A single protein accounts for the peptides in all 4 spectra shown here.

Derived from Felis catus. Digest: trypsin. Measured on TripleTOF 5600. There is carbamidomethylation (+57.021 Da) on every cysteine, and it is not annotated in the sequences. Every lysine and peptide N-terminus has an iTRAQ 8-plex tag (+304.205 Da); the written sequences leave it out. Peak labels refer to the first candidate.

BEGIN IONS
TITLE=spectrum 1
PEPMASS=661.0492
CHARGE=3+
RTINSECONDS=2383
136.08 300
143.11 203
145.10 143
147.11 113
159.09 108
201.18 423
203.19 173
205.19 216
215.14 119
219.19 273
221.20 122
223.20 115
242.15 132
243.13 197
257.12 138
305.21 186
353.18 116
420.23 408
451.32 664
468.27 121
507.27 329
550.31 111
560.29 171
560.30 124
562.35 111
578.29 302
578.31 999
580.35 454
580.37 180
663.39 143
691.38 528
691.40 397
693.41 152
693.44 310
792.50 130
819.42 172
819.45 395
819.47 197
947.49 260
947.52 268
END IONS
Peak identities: 451.32 y_1 +K, 580.35 y_2 +E, 693.44 y_3 +L, 792.50 y_4 +V, 420.23 b_1 +D, 507.27 b_2 +S, 578.31 b_3 +A, 691.40 b_4 +L, 819.45 b_5 +Q, 947.52 b_6 +Q, 562.35 y_2-18, 693.41 y_9-18^2+, 560.30 b_3-18, 550.31 a_3, 215.14 int(LE-28), 242.15 int(LQ), 243.13 int(LE), 257.12 int(QQ), 305.21 tag ion
Interpretation: DSALQQLEVLEK, very high, 99%

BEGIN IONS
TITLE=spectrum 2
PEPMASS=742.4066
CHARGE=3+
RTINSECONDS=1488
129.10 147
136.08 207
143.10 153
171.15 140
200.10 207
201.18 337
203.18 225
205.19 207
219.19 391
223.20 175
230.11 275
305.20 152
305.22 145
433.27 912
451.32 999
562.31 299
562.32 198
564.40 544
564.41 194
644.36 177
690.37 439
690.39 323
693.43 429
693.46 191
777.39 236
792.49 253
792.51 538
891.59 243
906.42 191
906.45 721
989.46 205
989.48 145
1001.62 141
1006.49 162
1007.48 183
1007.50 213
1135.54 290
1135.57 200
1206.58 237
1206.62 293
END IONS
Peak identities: 451.32 y_1 +K, 564.40 y_2 +L, 792.51 y_4 +VE, 891.59 y_5 +V, 433.27 b_1 +Q, 562.32 b_2 +E, 690.37 b_3 +Q, 906.45 b_5 +SE, 1007.50 b_6 +T, 1135.54 b_7 +Q, 1206.58 b_8 +A, 1001.62 y_6-18, 989.48 b_6-18, 200.10 int(QA), 230.11 int(TQ)
Interpretation: QEQSETQAQVVELK, very high, 99%

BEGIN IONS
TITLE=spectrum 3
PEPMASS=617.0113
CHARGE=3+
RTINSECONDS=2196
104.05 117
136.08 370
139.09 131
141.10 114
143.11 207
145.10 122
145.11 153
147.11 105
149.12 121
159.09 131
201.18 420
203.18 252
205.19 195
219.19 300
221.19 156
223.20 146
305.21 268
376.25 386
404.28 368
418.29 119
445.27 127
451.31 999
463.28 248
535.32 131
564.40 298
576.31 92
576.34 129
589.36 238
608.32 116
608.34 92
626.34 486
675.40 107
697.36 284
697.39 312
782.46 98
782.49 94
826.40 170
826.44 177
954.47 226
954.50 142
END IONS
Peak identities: 451.31 y_1 +K, 564.40 y_2 +L, 782.49 y_4 +SM, 376.25 b_1 +A, 463.28 b_2 +S, 626.34 b_3 +Y, 697.39 b_4 +A, 826.44 b_5 +E, 954.50 b_6 +Q, 445.27 b_2-18, 608.34 b_3-18, 104.05 immonium M, 136.08 immonium Y, 305.21 tag ion
Interpretation: ASYAEQLSMLK, very high, 99%

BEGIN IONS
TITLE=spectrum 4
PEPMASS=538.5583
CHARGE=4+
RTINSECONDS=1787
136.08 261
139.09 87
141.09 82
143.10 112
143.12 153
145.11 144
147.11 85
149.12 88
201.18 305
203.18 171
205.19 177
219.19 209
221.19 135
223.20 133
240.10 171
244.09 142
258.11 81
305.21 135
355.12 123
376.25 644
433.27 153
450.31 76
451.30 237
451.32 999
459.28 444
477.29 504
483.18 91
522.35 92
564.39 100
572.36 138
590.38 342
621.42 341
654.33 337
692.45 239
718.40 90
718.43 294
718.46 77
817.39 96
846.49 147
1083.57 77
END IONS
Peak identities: 451.32 y_1 +K, 564.39 y_2 +L, 621.42 y_3 +G, 692.45 y_4 +A, 376.25 b_1 +A, 477.29 b_2 +T, 590.38 b_3 +L, 718.43 b_4 +Q, 846.49 b_5 +Q, 459.28 b_2-18, 572.36 b_3-18, 240.10 int(QE-18), 244.09 int(QD), 258.11 int(QE), 305.21 tag ion
Interpretation: ATLQQQDQELAGLK, very high, 99%

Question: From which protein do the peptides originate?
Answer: Nuclear mitotic apparatus protein 1 N-terminal hook domain-containing protein (NUMA1, A0ABI8A9V2).